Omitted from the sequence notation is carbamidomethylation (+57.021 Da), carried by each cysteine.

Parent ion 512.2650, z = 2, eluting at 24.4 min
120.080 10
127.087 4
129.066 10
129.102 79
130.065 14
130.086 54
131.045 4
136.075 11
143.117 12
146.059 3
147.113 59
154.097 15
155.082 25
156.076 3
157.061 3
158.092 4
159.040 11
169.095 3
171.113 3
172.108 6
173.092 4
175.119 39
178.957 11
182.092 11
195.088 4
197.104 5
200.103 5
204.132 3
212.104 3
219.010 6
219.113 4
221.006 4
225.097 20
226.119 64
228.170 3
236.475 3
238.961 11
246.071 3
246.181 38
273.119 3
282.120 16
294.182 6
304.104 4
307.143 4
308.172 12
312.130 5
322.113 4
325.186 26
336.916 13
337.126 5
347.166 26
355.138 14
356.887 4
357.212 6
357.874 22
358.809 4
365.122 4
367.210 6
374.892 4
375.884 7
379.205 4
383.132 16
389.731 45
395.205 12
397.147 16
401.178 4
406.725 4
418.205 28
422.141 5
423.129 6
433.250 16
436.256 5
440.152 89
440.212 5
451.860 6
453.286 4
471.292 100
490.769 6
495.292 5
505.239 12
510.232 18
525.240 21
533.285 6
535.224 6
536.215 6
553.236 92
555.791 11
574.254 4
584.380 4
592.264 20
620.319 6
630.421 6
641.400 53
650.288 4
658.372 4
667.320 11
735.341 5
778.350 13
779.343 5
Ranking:
  [+43.0058]-DSHGIPQVK (prob. 0.90)
Elemental formula: C43H70N14O15
Precursor mass error: +0.9 ppm
Matched intensity: 63%
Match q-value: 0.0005
Precursor neutral mass: 1022.515 Da
Residues whose order the peaks leave open: none
Peak annotations:
m/z 129.102: y1-H2O
m/z 130.086: y1-NH3
m/z 131.045: a1
m/z 143.117: internal-GI-CO
m/z 147.113: y1
m/z 159.040: b1
m/z 171.113: internal-GI
m/z 195.088: internal-HG
m/z 197.104: internal-SH-CO
m/z 225.097: internal-SH
m/z 226.119: internal-PQ
m/z 228.170: y2-H2O
m/z 246.071: b2
m/z 246.181: y2
m/z 282.120: internal-SHG
m/z 308.172: internal-HGI
m/z 325.186: internal-PQV
m/z 355.138: a3
m/z 357.212: y3-NH3
m/z 365.122: b3-H2O
m/z 383.132: b3
m/z 389.731: y7++
m/z 395.205: internal-SHGI
m/z 422.141: b4-H2O
m/z 433.250: y8++
m/z 440.152: b4
m/z 471.292: y4
m/z 525.240: a5
m/z 535.224: b5-H2O
m/z 553.236: b5
m/z 584.380: y5
m/z 641.400: y6
m/z 650.288: b6
m/z 778.350: b7

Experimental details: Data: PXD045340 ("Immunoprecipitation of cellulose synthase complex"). The origin of the sample is Arabidopsis thaliana. Sample conditions: material: seedlings; genotype: expressing LTi6b-GFP; treatment: control bait LTi6b-GFP; time: 10 days old; extract: GFP-Trap immunoprecipitation, on-bead trypsin digest. Digestion enzyme: trypsin. Instrument used: Q Exactive. Fragmentation used: HCD.